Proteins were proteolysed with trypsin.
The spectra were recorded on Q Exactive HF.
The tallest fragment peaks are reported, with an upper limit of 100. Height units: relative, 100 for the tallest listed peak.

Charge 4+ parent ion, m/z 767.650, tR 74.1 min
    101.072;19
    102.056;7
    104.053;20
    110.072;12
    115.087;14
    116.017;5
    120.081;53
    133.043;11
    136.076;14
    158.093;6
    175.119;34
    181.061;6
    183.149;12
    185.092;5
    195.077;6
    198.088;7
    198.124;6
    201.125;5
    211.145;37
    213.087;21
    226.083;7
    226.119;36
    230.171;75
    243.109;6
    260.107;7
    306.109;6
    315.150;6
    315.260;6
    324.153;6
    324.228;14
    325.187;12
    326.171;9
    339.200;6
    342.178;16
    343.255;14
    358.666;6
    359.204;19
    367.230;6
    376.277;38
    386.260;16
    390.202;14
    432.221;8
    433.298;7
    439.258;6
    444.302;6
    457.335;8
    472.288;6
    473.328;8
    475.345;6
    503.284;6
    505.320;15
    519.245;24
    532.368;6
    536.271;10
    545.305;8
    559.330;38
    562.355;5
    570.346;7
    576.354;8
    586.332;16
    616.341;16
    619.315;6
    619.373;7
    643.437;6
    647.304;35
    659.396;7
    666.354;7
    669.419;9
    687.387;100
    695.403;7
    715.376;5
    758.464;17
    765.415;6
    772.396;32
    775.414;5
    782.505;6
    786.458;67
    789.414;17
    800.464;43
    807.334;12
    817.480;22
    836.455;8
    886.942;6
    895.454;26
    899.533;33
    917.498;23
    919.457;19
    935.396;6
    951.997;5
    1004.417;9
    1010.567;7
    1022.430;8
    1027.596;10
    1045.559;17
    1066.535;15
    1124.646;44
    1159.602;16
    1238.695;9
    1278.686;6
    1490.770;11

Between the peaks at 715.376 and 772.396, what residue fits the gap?
Difference 57.020, in line with glycine (G) (residue mass 57.021).

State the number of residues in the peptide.
The peptide has 22 residues.

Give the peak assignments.
230.171 cleaved tag, 120.081 imm. F, 647.304 b3, 175.119 y1, 772.396 y7, 895.454 b11^2+, 519.245 b2, 101.072 imm. Q, 359.204 y3, 919.457 y8, 789.414 b9^2+, 342.178 y3-NH3, 586.332 y5, 1066.535 y9, 390.202 b1, 807.334 b4, 325.187 internal-NLP, 133.043 imm. C(cam), 1490.770 y13, 326.171 internal-PDI, 669.419 internal-VK(tmt)PD, 1004.417 b6-H2O, 1022.430 b6, 570.346 internal-K(tmt)PD, 102.056 imm. E, 935.396 b5, 619.315 a3, 1278.686 y11, 158.093 y1-NH3, 886.942 b11-NH3^2+, 472.288 y4, 643.437 internal-SVVK(tmt), 951.997 b12^2+, 715.376 y6

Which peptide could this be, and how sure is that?
1) (tmt)-C(cam)EQC(cam)QSVVK(tmt)PDIVFFGENLPSR, probability 99%